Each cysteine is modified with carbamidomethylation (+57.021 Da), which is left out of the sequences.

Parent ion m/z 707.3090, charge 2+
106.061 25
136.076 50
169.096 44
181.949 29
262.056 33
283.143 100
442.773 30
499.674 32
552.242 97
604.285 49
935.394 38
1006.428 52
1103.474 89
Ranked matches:
#1 FYPADESPACTR | probable
Molecular formula: C61H88N16O21S; Calculated mass: 1412.6031 Da; Explained intensity: 78%; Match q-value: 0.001; Protein match: thioredoxin-dependent peroxiredoxin (LOC112287191, A0A2K1JX47); Position in protein: 106-117; Observed mass: 1412.603 Da; Peptide ends: one end was not made by the enzyme
Fragment assignments:
136.076: imm(Y)
169.096: PA internal
283.143: a2
552.242: y10^2+
604.285: y5
935.394: y8
1006.428: y9
1103.474: y10

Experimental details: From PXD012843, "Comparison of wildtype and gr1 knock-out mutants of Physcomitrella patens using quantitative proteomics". Source organism: Physcomitrium patens. Sample details: material: protonema; treatment: low light; mixed genotypes: wild type background (plastid roGFP2 sensor line) and gr1 knockout. The peptides result from digestion with trypsin. Which instrument and fragmentation? Q Exactive and HCD.